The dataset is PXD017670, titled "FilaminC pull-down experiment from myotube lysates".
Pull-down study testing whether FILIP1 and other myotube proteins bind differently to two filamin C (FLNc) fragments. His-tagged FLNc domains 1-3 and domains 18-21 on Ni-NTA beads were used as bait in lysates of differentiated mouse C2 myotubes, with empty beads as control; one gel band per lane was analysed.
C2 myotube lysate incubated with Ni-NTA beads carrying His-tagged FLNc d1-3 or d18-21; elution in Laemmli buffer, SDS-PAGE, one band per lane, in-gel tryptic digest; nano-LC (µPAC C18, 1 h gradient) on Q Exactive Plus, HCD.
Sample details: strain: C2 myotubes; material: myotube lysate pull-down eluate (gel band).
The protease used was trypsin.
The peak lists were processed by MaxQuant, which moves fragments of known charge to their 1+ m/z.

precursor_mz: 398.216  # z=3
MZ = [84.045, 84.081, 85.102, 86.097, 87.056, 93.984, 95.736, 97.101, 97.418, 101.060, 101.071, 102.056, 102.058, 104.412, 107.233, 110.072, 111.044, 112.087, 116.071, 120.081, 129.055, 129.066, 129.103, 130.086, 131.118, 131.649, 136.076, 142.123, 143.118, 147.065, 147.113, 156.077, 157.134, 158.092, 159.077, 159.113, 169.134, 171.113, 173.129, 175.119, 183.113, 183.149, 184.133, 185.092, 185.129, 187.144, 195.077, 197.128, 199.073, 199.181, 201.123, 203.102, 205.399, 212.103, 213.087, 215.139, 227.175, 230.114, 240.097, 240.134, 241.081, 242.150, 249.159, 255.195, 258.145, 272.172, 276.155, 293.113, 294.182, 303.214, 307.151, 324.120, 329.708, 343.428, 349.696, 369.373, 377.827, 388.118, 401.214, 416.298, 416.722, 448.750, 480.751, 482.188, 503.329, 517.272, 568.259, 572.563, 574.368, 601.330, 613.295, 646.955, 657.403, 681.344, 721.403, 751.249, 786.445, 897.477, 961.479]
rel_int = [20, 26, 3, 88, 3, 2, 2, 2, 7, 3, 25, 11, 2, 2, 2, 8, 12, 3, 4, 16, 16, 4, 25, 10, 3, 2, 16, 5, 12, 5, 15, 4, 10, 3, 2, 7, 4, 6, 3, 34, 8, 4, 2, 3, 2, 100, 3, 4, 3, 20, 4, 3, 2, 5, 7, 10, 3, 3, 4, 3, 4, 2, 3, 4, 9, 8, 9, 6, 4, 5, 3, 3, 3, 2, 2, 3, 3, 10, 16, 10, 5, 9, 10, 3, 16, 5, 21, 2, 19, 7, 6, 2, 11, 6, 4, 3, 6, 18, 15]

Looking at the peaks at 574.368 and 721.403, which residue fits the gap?
Between the peaks lies a gap of 147.035, matching methionine (M) with oxidation, for which the residue mass is 147.035.

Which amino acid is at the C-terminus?
Arginine, written R.

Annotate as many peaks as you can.
- y1, 175.119
- y2, 303.214
- y3, 416.298
- y4, 503.329
- y5, 574.368
- y6, 721.403
- b2, 215.139
- y1-NH3, 158.092
- y6-CH4SO, 657.403
- y7-CH4SO, 786.445
- y7-H2O++, 416.722
- y8-NH3, 961.479
- y8-H2O++, 480.751
- b2-H2O, 197.128
- a2, 187.144
- immonium E-H2O, 84.045
- immonium K-NH3, 84.081
- immonium L/I, 86.097
- immonium Q, 101.071
- immonium E, 102.056
- immonium R-NH3, 112.087

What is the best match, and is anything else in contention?
TLQEM[+15.9949]ASLKR (99%)

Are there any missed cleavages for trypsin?
Yes, 1: after K9.